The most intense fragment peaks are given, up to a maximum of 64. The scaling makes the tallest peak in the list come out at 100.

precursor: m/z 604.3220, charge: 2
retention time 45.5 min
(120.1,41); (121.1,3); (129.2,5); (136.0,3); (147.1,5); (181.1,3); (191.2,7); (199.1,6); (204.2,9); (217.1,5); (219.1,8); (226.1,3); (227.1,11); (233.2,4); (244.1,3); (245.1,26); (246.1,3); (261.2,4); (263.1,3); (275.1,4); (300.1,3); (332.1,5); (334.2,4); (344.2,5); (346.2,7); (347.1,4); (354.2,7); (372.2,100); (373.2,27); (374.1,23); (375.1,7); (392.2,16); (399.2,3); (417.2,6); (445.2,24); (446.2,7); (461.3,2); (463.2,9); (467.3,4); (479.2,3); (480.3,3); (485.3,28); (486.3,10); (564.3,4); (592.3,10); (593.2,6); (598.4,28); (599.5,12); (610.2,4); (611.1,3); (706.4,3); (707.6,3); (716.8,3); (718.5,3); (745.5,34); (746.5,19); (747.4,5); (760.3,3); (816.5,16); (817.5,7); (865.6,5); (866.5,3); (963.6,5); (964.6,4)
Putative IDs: {"EDFAFIIPAGK": "99%"}
Chemical formula: C58H86N12O16; Monoisotopic mass: 1206.6285 Da; Precursor mass error: +0.8 ppm; Share of listed intensity explained: 73%; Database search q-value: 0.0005; Species: Ruminiclostridium cellulolyticum; Measured neutral mass: 1206.629 Da; Order not fixed by the main ion series: E1-D2
Identified fragments: y4 (372.2), imm F (120.1), y7 (745.5), y5 (485.3), y6 (598.4), y4 isotope (373.2), b2 (245.1), b4-H2O (445.2), y7 isotope (746.5), b3 (392.2), y8 (816.5), y6 isotope (599.5), b2-H2O (227.1), y5 isotope (486.3), b5-H2O (592.3), y2 (204.2), b4 (463.2), y8 isotope (817.5), y4-H2O (354.2), b4-H2O isotope (446.2), a2 (217.1), y1-H2O (129.2), y9 (963.6), y1 (147.1), y3 (275.1), b5 (610.2)

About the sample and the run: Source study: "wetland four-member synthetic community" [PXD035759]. Recorded for this sample: organism: Ruminiclostridium cellulolyticum + Desulfovibrio vulgaris + Methanospirillum hungatei + Methanosaeta concilii; strain: H10 + Hildenborough + JF-1 + GP6; material: cells (quad-culture cell pellet); medium: modified VM medium with 10 g/L cellulose. The proteins underwent trypsin digestion. Instrument and fragmentation method: LTQ Orbitrap Elite, HCD. Low-resolution MS/MS; allow 0.5 m/z on fragment masses.